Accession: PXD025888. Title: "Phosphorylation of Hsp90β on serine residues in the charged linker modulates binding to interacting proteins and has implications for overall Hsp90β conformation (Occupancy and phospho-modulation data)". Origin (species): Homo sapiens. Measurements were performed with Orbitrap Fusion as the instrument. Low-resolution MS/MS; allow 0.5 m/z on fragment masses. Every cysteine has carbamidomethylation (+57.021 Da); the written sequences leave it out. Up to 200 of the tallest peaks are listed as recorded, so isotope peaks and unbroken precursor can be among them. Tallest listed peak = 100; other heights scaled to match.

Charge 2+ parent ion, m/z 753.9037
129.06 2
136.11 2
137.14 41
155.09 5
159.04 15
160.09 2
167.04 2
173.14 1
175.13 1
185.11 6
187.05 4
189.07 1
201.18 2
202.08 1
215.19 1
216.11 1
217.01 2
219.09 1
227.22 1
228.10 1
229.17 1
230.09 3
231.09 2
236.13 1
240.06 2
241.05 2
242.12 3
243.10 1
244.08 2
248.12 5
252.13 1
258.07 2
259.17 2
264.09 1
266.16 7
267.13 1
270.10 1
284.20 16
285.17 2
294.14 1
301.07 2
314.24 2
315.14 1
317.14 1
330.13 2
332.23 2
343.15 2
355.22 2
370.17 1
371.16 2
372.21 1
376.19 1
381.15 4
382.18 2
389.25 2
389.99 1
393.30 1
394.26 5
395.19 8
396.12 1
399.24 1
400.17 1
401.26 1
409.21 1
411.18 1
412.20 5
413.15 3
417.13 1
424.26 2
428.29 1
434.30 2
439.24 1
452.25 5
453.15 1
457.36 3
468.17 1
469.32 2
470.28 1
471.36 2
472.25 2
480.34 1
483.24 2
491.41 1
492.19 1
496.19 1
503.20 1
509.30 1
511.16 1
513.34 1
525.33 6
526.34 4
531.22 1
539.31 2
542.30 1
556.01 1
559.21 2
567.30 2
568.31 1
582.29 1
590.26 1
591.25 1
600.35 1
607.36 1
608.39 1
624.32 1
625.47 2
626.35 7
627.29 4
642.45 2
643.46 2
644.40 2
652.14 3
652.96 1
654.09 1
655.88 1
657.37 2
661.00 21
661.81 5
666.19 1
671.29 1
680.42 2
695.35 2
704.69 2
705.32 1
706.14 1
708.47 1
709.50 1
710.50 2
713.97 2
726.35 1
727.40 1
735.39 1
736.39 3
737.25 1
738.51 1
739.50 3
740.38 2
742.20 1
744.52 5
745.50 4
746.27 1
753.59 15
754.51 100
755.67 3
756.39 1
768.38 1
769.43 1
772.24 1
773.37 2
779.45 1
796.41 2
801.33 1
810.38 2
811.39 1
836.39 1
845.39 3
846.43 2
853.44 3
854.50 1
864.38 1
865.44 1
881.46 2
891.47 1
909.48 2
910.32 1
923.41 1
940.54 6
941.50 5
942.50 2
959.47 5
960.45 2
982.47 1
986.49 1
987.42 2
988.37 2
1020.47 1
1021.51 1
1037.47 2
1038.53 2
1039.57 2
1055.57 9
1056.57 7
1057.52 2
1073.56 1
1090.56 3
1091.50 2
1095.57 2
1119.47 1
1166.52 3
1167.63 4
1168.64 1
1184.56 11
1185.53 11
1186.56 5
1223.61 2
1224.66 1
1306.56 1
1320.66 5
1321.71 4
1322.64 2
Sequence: SVK[+8.0142]EDSNLTLQEK[+8.0142], probability 99%
Chemical formula: C50[13C]12H107N13[15N]4O25 | Monoisotopic mass: 1505.7908 Da | Matched intensity: 35% | Protein: Ras GTPase-activating-like protein IQGAP1 (IQGAP1, P46940) | Taxon: Homo sapiens | Observed mass: 1505.793 Da | Residues whose order the peaks leave open: S1-V2, S6-N7
Interpreted peaks:
137.14,y1-H2O
155.09,y1
159.04,a2
187.05,b2
266.16,y2-H2O
284.20,y2
394.26,y3-H2O
395.19,y3-NH3
396.12,y3-NH3 isotope
412.20,y3
424.26,a4
434.30,b4-H2O
452.25,b4
453.15,b4 isotope
525.33,y4
567.30,b5
608.39,y5-H2O
626.35,y5
627.29,y5 isotope
661.00,y11++
739.50,y6
768.38,b7
864.38,b8-NH3
881.46,b8
940.54,y8
982.47,b9
1055.57,y9
1056.57,y9 isotope
1095.57,b10
1167.63,y10-NH3
1168.64,y10-NH3 isotope
1184.56,y10
1223.61,b11
1224.66,b11 isotope
1320.66,y11
1321.71,y11 isotope